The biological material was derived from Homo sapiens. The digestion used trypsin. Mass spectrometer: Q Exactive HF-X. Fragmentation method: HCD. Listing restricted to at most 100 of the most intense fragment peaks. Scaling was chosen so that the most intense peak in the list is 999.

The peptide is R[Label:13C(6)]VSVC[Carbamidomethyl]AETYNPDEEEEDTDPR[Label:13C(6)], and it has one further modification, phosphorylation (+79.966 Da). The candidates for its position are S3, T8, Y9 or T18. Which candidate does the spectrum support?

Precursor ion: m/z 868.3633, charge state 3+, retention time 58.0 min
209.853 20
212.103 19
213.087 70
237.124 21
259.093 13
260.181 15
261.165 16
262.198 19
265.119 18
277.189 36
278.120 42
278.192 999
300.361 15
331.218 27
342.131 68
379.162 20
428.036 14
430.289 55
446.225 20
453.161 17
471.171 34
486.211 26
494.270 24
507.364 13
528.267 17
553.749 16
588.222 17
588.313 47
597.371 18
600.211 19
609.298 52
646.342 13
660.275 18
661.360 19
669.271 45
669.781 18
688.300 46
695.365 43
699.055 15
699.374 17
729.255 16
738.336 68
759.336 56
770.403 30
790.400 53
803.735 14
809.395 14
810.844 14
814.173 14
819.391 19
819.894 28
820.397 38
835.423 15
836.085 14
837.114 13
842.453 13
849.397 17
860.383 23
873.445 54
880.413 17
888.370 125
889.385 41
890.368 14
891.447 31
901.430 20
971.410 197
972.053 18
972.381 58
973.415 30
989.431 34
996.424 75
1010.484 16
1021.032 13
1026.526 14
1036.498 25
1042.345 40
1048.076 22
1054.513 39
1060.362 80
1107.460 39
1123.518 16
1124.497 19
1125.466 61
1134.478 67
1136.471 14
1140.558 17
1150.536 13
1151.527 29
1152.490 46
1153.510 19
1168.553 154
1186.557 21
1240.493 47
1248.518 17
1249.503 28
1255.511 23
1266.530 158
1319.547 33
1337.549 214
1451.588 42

Ion evidence (b5 at 688.300, b6 at 759.336 and b7 at 888.370) fits S3, not T8. It is S3, and not Y9, that fits b5 at 688.300, b6 at 759.336 and b7 at 888.370. Modification at S3 explains b7 at 888.370, b10 at 1266.530 and y11 at 1337.549; modification at T18 does not. With the modification at S3, the peptide reads R[Label:13C(6)]VS[Phospho]VC[Carbamidomethyl]AETYNPDEEEEDTDPR[Label:13C(6)].

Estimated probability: 0.99
Peak annotations: internal NP (212.103), internal PD (213.087), internal TY-CO (237.124), internal EE (259.093), y2-H2O (260.181), y2-NH3 (261.165), b2 (262.198), internal TY (265.119), y2 (278.192), b3-H3PO4 (331.218), internal PDE (342.131), internal TYN (379.162), b4-H3PO4 (430.289), b8-H3PO4++ (446.225), internal PDEE (471.171), b8-H2O++ (486.211), y4 (494.270), b4 (528.267), y5 (609.298), y11-H2O++ (660.275), b6-H3PO4 (661.360), y11++ (669.271), b5 (688.300), internal PDEEEE (729.255), y6 (738.336), b6 (759.336), b7-H3PO4 (790.400), a7 (860.383), b7 (888.370), b8-H3PO4 (891.447), b8-H2O (971.410), b8 (989.431), y8 (996.424), b9-H3PO4 (1054.513), y9-H2O (1107.460), a9 (1124.497), y9 (1125.466), b9-H2O (1134.478), b9 (1152.490), b10-H3PO4 (1168.553), y10 (1240.493), b10-H2O (1248.518), b10-NH3 (1249.503), b10 (1266.530), y11-H2O (1319.547), y11 (1337.549), y12 (1451.588)